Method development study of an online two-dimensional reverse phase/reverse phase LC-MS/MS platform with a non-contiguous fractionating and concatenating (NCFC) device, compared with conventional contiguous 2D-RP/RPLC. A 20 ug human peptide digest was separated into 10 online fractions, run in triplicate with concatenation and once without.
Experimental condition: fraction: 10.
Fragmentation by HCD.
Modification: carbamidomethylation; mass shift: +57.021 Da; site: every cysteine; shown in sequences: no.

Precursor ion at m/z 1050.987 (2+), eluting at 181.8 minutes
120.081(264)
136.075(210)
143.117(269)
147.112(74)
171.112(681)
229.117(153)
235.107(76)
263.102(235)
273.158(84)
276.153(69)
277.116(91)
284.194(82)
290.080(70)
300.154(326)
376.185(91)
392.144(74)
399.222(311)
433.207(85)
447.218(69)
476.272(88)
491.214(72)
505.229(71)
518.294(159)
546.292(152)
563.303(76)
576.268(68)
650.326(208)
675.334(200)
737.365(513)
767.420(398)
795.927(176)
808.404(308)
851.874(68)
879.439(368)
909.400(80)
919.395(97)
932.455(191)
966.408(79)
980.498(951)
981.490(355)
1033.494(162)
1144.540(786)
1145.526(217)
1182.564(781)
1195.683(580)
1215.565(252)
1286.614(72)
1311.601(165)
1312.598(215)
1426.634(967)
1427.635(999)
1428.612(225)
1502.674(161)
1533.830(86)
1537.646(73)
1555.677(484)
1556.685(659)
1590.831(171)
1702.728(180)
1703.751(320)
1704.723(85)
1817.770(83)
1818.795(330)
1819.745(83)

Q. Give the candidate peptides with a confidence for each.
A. VALDFEN(+0.98)EMATAASSSSLEK [very strong, 99%]

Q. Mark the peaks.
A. 120.081 (Imm-F) | 143.117 (a2) | 147.112 (y1) | 171.112 (b2) | 229.117 (int(LD)) | 235.107 (int(DF-CO)) | 263.102 (int(DF)) | 276.153 (y2) | 277.116 (int(FE)) | 284.194 (b3) | 300.154 (int(ALD)) | 376.185 (int(LDF)) | 392.144 (int(DFE)) | 399.222 (b4) | 476.272 (y4) | 505.229 (int(LDFE)) | 518.294 (a5) | 546.292 (b5) | 563.303 (y5) | 650.326 (y6) | 675.334 (b6) | 737.365 (y7) | 808.404 (y8) | 851.874 (y16²⁺) | 879.439 (y9) | 909.400 (y17²⁺) | 919.395 (b8) | 980.498 (y10) | 1182.564 (y12) | 1311.601 (y13) | 1312.598 (y13 13C) | 1426.634 (y14) | 1427.635 (y14 13C) | 1537.646 (y15-H2O) | 1555.677 (y15) | 1556.685 (y15 13C) | 1702.728 (y16) | 1817.770 (y17)

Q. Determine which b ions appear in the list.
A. b2, b3, b4, b5, b6 and b8.

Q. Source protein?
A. Actin, alpha skeletal muscle (ACTA1, P68133), residues 221 to 240 (shared; other genes: 3).

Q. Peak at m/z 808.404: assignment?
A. The signal at m/z 808.404 is annotated y8: the last 8 residues (ASSSSLEK), charge 1+.